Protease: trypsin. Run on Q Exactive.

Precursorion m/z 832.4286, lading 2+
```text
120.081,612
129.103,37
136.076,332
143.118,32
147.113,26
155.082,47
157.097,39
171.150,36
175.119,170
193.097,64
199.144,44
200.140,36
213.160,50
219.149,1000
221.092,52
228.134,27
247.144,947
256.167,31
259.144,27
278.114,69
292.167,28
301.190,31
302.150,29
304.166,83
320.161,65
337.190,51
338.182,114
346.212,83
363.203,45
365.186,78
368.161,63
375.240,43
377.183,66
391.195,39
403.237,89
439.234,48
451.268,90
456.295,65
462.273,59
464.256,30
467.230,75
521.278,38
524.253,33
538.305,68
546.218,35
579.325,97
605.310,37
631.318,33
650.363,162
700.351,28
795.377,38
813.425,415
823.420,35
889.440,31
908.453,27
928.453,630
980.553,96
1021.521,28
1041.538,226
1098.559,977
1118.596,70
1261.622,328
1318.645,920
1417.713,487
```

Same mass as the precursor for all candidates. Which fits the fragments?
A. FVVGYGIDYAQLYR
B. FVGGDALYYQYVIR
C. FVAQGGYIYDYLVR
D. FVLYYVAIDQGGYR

The answer is A. Match counts for b and y ions: 17 for A, 5 for B, 3 for C and 4 for D.

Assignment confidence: 99%
Ions assigned: 120.08: immonium F | 129.10: internal VG-CO | 136.08: immonium Y | 157.10: internal VG | 171.15: internal VV-CO | 175.12: y1 | 193.10: internal GY-CO | 199.14: internal VV | 219.15: a2 | 221.09: internal GY | 247.14: b2 | 256.17: internal VVG | 278.11: internal GYG | 320.16: internal VGY | 338.18: y2 | 346.21: b3 | 375.24: a4 | 377.18: internal VGYG | 391.20: internal GYGI | 403.24: b4 | 451.27: y3 | 521.28: y8++ | 579.33: y4 | 605.31: b6-H2O | 631.32: y10++ | 650.36: y5 | 700.35: y12-H2O++ | 813.43: y6 | 823.42: parent-H2O++ | 928.45: y7 | 1041.54: y8 | 1098.56: y9 | 1261.62: y10 | 1318.65: y11 | 1417.71: y12